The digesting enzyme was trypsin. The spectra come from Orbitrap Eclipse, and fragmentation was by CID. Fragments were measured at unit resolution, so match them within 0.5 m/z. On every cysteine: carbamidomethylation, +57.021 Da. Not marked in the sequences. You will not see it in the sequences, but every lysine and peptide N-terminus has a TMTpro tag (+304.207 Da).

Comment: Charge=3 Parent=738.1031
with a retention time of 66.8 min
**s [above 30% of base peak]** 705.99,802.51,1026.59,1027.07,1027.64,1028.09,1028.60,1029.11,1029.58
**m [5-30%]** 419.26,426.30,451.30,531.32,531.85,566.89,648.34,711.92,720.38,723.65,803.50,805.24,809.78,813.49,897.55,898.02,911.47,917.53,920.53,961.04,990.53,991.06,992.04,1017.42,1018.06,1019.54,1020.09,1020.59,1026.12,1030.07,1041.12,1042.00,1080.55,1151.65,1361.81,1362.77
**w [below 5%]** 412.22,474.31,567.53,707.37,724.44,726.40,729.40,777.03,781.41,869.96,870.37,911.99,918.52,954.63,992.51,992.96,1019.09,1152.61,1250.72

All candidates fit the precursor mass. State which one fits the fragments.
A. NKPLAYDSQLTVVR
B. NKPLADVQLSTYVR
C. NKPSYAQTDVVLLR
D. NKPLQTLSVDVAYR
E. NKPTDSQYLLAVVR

Answer: A
How many b and y ions does each candidate match? 17 for A, 9 for B, 5 for C, 8 for D and 6 for E.

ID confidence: secure
Peaks accounted for:
| m/z | ion |
|---|---|
| 474.31 | y4 |
| 802.51 | y7 |
| 917.53 | y8 |
| 1080.55 | y9 |
| 1151.65 | y10 |
| 1361.81 | y12 |
| 897.55 | y13(2+) |
| 419.26 | b1 |
| 426.30 | b2(2+) |
| 531.32 | b4(2+) |
| 566.89 | b5(2+) |
| 705.99 | b7(2+) |
| 813.49 | b9(2+) |
| 869.96 | b10(2+) |
| 1019.54 | b13(2+) |
| 911.47 | b11-H2O(2+) |
| 803.50 | y7 13C |
| 918.52 | y8 13C |
| 1152.61 | y10 13C |
| 1362.77 | y12 13C |